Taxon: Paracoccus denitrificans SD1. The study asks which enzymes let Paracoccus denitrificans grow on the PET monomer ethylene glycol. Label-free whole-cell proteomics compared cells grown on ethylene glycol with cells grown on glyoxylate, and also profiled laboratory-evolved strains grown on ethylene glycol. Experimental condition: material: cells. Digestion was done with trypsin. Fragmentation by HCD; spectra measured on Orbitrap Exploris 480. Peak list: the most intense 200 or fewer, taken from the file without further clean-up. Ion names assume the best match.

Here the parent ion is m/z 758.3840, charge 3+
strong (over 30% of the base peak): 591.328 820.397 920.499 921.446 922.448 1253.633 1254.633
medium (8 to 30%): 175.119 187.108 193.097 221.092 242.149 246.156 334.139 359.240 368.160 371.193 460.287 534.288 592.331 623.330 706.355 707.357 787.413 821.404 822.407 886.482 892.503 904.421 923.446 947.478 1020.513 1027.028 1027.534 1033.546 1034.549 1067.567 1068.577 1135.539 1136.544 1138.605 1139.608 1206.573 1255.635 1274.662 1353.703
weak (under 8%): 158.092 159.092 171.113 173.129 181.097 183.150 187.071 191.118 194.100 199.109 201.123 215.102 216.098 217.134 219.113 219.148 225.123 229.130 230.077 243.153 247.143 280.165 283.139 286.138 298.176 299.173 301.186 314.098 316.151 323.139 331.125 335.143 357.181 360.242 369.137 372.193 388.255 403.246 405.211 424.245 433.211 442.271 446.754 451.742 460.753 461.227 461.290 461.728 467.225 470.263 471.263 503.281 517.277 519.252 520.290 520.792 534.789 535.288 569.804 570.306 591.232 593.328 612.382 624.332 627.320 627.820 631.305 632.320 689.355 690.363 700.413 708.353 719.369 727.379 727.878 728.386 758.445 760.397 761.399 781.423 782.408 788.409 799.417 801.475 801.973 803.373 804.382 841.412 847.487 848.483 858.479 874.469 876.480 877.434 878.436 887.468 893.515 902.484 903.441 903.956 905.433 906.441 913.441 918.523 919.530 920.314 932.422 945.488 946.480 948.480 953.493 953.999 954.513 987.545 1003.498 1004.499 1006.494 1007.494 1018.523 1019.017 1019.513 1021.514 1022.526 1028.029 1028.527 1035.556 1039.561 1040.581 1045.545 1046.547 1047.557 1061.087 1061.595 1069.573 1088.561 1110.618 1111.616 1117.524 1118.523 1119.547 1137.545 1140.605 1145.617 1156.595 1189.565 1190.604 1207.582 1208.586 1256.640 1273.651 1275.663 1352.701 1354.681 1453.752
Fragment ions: 175.119 y(1), 246.156 y(2), 359.240 y(3), 460.287 y(4), 591.328 y(5), 706.355 y(6), 820.397 y(7), 921.446 y(8), 461.227 y(8)++, 1020.513 y(9), 1135.539 y(10), 1206.573 y(11), 903.956 y(16)++, 953.493 y(17)++, 1027.028 y(18)++, 221.092 b(2), 368.160 b(3), 467.225 b(4), 623.330 b(5), 920.499 b(8), 460.753 b(8)++, 1067.567 b(9), 534.288 b(9)++, 1138.605 b(10), 569.804 b(10)++, 1253.633 b(11), 627.320 b(11)++, 1352.701 b(12), 1453.752 b(13), 727.379 b(13)++, 158.092 y(1)-NH3, 229.130 y(2)-NH3, 803.373 y(7)-NH3, 903.441 y(8)-H2O, 904.421 y(8)-NH3, 1117.524 y(10)-H2O, 1118.523 y(10)-NH3, 1018.523 y(18)-NH3++, 902.484 b(8)-H2O, 193.097 a(2), 892.503 a(8), 171.113 internal PT-CO, 173.129 internal TV-CO, 181.097 internal PT-H2O, 187.071 internal AD, 187.108 internal DV-CO, 191.118 internal FA-CO, 199.109 internal PT, 201.123 internal TV, 215.102 internal DV, 216.098 internal TN, 219.113 internal FA, 219.148 internal FV-CO, 230.077 internal ND, 247.143 internal FV, 280.165 internal PTV-H2O, 286.138 internal ADV, 298.176 internal PTV, 316.151 internal DVT, 331.125 internal TND, 334.139 internal FAD, 403.246 internal FVR, 433.211 internal VFAD, 631.305 internal PTVFAD, 194.100 a(2) iso1, 335.143 internal FAD iso1, 360.242 y(3) iso1, 461.290 y(4) iso1, 461.728 y(8)++ iso1, 534.789 b(9)++ iso1, 535.288 b(9)++ iso2, 570.306 b(10)++ iso1, 592.331 y(5) iso1, 624.332 b(5) iso1, 627.820 b(11)++ iso1, 707.357 y(6) iso1, 727.878 b(13)++ iso1, 728.386 b(13)++ iso2, 804.382 y(7)-NH3 iso1, 821.404 y(7) iso1, 822.407 y(7) iso2, 922.448 y(8) iso1, 923.446 y(8) iso2, 953.999 y(17)++ iso1, 1019.017 y(18)-NH3++ iso1, 1019.513 y(18)-NH3++ iso2, 1021.514 y(9) iso1, 1022.526 y(9) iso2, 1027.534 y(18)++ iso1, 1028.029 y(18)++ iso2, 1028.527 y(18)++ iso3, 1068.577 b(9) iso1, 1069.573 b(9) iso2, 1136.544 y(10) iso1, 1137.545 y(10) iso2, 1139.608 b(10) iso1, 1140.605 b(10) iso2, 1207.582 y(11) iso1, 1208.586 y(11) iso2, 1254.633 b(11) iso1, 1255.635 b(11) iso2, 1256.640 b(11) iso3, 1353.703 b(12) iso1
Candidate: GYFVRPTVFADVTNDMTIAR (confidence 0.99)
Mods: none | Chemical formula: C102H157N27O30S | Calculated monoisotopic mass: 2272.1310 Da | Backbone bonds with an ion: 16 of 19 | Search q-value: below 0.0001 | Protein: aldehyde dehydrogenase (NAD(+)) (Pden_2755, A1B5P5) | Residues: 364-383 | Precursor neutral mass: 2272.130 Da
Probable co-eluting peptide: LQEVVWAWDQIK/2 at m/z 757.90, with 242.149 b(2), 371.193 b(3), 388.255 y(3), 470.263 b(4), 503.281 y(4), 760.397 y(6), 946.480 y(7), 1045.545 y(8), 1273.651 y(10)